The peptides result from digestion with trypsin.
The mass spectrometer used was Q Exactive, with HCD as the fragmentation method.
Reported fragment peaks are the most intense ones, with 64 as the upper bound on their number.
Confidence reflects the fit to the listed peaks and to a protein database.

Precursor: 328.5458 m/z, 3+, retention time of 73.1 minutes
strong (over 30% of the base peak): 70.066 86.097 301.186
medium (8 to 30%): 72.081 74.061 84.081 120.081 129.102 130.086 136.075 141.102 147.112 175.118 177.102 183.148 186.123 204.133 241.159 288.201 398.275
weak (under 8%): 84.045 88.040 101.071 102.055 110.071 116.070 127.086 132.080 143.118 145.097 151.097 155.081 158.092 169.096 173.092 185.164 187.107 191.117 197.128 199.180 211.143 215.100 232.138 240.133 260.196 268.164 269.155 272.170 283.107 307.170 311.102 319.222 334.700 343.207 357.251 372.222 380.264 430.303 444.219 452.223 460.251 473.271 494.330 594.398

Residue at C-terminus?
Residue: lysine (K).

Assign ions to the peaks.
147.112 → y1
74.061 → y1++
204.133 → y2
301.186 → y3
151.097 → y3++
372.222 → y4
473.271 → y5
186.123 → b1
398.275 → b3
129.102 → y1-H2O
130.086 → y1-NH3
187.107 → y2-NH3
268.164 → b2-NH3
380.264 → b3-H2O
494.330 → b4-NH3
594.398 → b5-H2O
127.086 → int PG-CO
141.102 → int AP-CO
145.097 → int TA-CO
155.081 → int PG
169.096 → int AP
173.092 → int TA
70.066 → P immonium
72.081 → V immonium
84.081 → K-NH3 immonium
86.097 → L/I immonium

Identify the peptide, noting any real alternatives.
(+57.02)-KVILTAPGK (highly likely, 85%)

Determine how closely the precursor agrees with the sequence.
Expected m/z 328.5464; deviation -2.0 ppm.

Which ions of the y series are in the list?
y1, y2, y3, y4 and y5.